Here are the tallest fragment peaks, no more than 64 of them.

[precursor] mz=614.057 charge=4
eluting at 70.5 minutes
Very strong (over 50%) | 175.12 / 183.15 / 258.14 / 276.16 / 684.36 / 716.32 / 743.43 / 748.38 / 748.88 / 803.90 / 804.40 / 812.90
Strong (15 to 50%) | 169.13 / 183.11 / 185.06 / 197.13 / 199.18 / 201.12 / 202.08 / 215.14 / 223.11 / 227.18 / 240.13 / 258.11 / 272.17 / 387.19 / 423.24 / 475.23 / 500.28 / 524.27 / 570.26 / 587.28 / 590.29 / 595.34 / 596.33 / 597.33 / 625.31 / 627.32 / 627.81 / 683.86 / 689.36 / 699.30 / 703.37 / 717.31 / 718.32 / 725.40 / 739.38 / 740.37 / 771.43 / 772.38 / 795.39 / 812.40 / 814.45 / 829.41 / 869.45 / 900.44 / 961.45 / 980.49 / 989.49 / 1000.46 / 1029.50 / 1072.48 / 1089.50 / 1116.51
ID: SNEKQELQELN(deam)DRFANFIEK (low, 40%); else SNEKQELQELNDRFAN(deam)FIEK (very low, 25%); else SNEKQELQ(deam)ELNDRFANFIEK (very low, 15%)
Positional isomers that this scan does not fully resolve.
Measured neutral mass: 2452.199 Da
Ion assignments, assuming the first:
276.16	y2
627.81	y10^2+
684.36	y11^2+
748.88	y12^2+
812.90	y13^2+
869.45	y14^2+
202.08	b2
587.28	b5
716.32	b6
829.41	b7
258.14	y2-18
703.37	y6-18
740.37	y12-17^2+
803.90	y13-18^2+
804.40	y13-17^2+
989.49	y16-17^2+
185.06	b2-17
570.26	b5-17
699.30	b6-17

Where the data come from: The study covers Homo sapiens and Mus musculus. Digestion: trypsin. Acquired on Q Exactive with HCD.